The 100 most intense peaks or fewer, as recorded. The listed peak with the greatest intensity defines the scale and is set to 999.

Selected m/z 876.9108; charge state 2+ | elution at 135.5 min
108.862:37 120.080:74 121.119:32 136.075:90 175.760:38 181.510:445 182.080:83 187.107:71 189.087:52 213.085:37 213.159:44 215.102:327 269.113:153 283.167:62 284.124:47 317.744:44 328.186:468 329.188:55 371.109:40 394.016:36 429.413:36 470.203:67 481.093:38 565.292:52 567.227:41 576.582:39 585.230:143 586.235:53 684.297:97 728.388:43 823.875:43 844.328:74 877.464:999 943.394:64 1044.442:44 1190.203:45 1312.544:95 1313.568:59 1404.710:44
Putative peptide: DVLLPGEWDVC[Carbamidomethyl]VTSY [85%]
Modifications: carbamidomethylation on C11; Molecular formula: C79H117N17O26S; Error: -0.3 ppm; Share of listed intensity explained: 43%; Bonds covered: 5 of 14; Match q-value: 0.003; Species: Homo sapiens; Cleavage: one end was not made by the enzyme
Interpreted peaks: Y immonium = 136.075 | y1 = 182.080 | a2 = 187.107 | internal TS = 189.087 | internal VL = 213.159 | b2 = 215.102 | y2 = 269.113 | internal PGE = 284.124 | b3 = 328.186 | b3+i = 329.188 | internal PGEW = 470.203 | internal PGEWD = 585.230 | internal PGEWD+i = 586.235 | internal PGEWDV = 684.297 | y11 = 1312.544

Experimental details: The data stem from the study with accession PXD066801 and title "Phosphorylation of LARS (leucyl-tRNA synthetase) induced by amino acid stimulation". The sample comes from Homo sapiens. Enzyme used for proteolysis: trypsin. The peptides were measured on Orbitrap Eclipse.